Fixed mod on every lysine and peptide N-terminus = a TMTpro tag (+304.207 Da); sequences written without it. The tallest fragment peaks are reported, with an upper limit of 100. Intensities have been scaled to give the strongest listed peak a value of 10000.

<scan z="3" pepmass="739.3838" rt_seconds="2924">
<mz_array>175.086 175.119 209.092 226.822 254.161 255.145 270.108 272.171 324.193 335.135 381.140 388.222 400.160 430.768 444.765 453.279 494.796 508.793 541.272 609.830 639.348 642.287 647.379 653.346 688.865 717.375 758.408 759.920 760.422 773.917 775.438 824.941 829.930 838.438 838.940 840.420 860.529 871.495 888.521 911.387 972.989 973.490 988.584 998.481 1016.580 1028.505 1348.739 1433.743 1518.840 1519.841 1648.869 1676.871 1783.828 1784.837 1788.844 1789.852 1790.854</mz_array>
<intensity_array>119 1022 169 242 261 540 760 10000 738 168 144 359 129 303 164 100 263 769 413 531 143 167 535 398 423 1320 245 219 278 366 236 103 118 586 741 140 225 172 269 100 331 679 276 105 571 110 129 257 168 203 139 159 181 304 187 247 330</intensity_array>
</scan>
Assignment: RADQIQW[Oxidation]SAGIEPGDPR
Est. probability: 90%
Modifications: oxidation on W7 | Molecular formula: C89[13C]7H151N27[15N]2O31 | Error: -0.5 ppm | Explained intensity: 83% | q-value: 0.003 | Observed mass: 2215.130 Da
Assigned peaks: y1 175.12 | y2-H2O 254.16 | y2-NH3 255.15 | int(PGD) 270.11 | y2 272.17 | b3²⁺ 324.19 | b4²⁺ 388.22 | b5²⁺ 444.77 | b6²⁺ 508.79 | y5 541.27 | b7²⁺ 609.83 | b3 647.38 | b8²⁺ 653.35 | b9²⁺ 688.87 | b10²⁺ 717.38 | b4-NH3 758.41 | b11²⁺ 773.92 | b4 775.44 | b12-NH3²⁺ 829.93 | b12²⁺ 838.44 | b12²⁺ M+1 838.94 | y8 840.42 | a5 860.53 | b5-NH3 871.50 | b5 888.52 | b15²⁺ 972.99 | b15²⁺ M+1 973.49 | a6 988.58 | y10 998.48 | b6 1016.58 | b10 1433.74

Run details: Digestion protease: trypsin. Measured on Orbitrap Fusion Lumos.